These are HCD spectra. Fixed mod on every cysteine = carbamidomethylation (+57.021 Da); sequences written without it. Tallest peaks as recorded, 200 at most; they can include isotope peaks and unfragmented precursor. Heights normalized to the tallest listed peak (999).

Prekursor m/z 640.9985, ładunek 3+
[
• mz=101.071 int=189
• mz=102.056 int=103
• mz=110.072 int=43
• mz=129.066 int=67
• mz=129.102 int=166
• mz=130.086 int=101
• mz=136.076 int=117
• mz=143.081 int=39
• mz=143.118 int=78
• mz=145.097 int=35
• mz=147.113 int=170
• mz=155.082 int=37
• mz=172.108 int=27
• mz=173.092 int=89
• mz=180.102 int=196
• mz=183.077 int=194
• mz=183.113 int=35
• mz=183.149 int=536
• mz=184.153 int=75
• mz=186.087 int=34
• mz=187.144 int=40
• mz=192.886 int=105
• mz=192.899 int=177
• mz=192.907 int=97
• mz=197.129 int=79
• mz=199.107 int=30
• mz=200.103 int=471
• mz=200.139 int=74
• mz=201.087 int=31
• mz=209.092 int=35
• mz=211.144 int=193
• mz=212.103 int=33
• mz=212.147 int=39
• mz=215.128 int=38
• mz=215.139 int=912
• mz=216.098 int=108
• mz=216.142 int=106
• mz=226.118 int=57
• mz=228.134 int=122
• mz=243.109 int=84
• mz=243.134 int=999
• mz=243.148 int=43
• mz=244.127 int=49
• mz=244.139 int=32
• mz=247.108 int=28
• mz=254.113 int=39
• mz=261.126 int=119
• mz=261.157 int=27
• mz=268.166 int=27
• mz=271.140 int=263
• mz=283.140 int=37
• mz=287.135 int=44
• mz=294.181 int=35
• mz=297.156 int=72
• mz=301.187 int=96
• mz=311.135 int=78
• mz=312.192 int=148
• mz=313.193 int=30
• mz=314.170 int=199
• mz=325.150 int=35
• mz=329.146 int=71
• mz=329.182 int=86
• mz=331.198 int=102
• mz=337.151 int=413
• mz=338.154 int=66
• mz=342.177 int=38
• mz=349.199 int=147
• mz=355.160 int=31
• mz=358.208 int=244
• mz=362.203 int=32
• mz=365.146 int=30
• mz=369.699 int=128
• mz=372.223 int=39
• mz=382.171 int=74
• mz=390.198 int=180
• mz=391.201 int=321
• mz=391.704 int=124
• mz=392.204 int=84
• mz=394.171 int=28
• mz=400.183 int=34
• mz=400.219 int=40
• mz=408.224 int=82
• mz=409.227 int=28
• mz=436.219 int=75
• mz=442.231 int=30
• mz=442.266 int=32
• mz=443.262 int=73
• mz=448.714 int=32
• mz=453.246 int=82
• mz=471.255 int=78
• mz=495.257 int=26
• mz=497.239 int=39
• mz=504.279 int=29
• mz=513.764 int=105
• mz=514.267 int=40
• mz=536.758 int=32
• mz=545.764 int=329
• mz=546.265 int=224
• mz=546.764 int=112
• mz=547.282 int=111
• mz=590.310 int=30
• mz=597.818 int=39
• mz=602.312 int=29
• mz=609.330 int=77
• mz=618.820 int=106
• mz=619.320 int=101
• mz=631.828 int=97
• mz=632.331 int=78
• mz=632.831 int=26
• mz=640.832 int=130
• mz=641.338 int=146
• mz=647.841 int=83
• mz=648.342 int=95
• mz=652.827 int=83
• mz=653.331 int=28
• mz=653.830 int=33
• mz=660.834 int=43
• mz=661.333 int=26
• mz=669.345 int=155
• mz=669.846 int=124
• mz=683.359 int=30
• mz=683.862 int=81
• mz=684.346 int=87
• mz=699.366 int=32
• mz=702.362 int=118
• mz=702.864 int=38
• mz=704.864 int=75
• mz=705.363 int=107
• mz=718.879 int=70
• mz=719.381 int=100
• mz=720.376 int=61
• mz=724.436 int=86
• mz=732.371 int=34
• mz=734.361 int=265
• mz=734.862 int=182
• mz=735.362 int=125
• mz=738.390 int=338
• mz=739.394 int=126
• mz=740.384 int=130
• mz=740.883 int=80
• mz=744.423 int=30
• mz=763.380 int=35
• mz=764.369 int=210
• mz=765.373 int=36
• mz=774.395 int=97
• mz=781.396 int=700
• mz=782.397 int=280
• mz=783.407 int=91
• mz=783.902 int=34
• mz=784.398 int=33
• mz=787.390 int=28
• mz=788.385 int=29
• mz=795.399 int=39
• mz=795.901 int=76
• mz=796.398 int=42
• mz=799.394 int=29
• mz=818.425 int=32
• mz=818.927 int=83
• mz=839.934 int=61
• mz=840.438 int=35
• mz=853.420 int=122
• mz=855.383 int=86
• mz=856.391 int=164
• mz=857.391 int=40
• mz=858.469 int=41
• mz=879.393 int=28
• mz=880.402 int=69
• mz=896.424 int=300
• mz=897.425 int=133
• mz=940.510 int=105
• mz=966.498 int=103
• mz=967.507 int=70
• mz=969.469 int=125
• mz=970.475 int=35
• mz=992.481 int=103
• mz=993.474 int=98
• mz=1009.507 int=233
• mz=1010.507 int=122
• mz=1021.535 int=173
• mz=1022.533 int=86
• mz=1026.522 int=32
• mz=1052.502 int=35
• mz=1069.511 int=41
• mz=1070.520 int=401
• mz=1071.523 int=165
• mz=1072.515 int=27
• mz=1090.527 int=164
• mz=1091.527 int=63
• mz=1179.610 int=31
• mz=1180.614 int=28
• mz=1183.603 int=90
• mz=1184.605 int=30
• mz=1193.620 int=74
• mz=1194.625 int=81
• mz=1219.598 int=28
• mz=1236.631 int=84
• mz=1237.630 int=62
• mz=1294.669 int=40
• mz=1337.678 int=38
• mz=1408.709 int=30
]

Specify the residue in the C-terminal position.
Lysine, written K.

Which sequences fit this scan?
{"LEAQAATGGIIDPHRN[+0.9840]EK": 0.98}

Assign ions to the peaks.
147.113 y1, 547.282 y4, 684.346 y5, 781.396 y6, 391.201 y6²⁺, 896.424 y7, 448.714 y7²⁺, 1009.507 y8, 1179.610 y10, 590.310 y10²⁺, 1236.631 y11, 618.820 y11²⁺, 1337.678 y12, 669.345 y12²⁺, 1408.709 y13, 704.864 y13²⁺, 740.384 y14²⁺, 839.934 y16²⁺, 243.134 b2, 314.170 b3, 442.231 b4, 799.394 b9, 129.102 y1-H2O, 130.086 y1-NH3, 763.380 y6-H2O, 764.369 y6-NH3, 879.393 y7-NH3, 992.481 y8-NH3, 1219.598 y11-NH3, 660.834 y12-NH3²⁺, 795.399 y15-H2O²⁺, 795.901 y15-NH3²⁺, 495.257 b5-H2O, 215.139 a2, 216.098 TGG internal, 226.118 AAT-H2O internal, 228.134 GGI internal, 244.127 AAT internal, 271.140 AQA internal, 287.135 ATGG internal, 311.135 EAQ-H2O internal, 329.146 EAQ internal, 329.182 TGGI internal, 342.177 AQAA internal, 400.183 EAQA internal, 101.071 imm. Q, 102.056 imm. E, 110.072 imm. H, 216.142 a2 iso1, 244.139 b2 iso1, 391.704 y6²⁺ iso1, 392.204 y6²⁺ iso2, 619.320 y11²⁺ iso1, 661.333 y12-NH3²⁺ iso1, 669.846 y12²⁺ iso1, 705.363 y13²⁺ iso1, 740.883 y14²⁺ iso1, 765.373 y6-NH3 iso1, 782.397 y6 iso1, 783.407 y6 iso2, 796.398 y15-NH3²⁺ iso1, 840.438 y16²⁺ iso1, 897.425 y7 iso1, 1010.507 y8 iso1, 1180.614 y10 iso1, 1237.630 y11 iso1